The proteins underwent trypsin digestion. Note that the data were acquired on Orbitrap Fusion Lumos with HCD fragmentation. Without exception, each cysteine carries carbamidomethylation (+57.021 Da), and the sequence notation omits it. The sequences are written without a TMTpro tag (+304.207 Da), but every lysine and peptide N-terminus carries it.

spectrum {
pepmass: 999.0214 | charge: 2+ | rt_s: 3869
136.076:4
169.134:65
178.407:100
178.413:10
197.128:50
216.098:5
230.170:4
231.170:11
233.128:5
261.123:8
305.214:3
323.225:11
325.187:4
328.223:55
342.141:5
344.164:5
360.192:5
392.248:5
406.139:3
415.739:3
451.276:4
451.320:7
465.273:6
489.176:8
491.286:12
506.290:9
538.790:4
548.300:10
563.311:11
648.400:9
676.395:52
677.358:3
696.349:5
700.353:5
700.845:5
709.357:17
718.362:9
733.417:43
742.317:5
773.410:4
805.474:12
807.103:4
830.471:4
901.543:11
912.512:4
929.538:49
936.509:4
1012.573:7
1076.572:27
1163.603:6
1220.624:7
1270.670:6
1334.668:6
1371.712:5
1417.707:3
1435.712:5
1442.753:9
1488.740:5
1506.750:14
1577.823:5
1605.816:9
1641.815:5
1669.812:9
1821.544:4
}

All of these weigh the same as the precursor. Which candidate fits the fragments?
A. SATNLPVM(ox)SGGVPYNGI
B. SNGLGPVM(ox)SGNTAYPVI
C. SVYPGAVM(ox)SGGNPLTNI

B fits best. Count of matched b and y ions: 2 for A, 17 for B and 3 for C.

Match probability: 99%
Annotation:
169.134: internal PV-CO
328.223: y3
676.395: b4
197.128: internal PV
929.538: b7
733.417: b5
1076.572: b8
1506.750: b13
491.286: y4
901.543: a7
563.311: b3
231.170: y2
648.400: a4
1605.816: b14-CH4SO
506.290: b2
1669.812: b14
1442.753: b13-CH4SO
261.123: internal YP
1220.624: b10
1012.573: b8-CH4SO
1163.603: b9
1334.668: b11
1270.670: b11-CH4SO
1435.712: b12
360.192: internal YPV
1641.815: a14
1488.740: b13-H2O
1371.712: b12-CH4SO
233.128: internal YP-CO
216.098: internal NT
344.164: internal PVM(ox)
392.248: b1
136.076: Y immonium
912.512: b7-NH3
830.471: b6
325.187: internal GLGP
1417.707: b12-H2O
406.139: internal M(ox)SGN
305.214: cleaved tag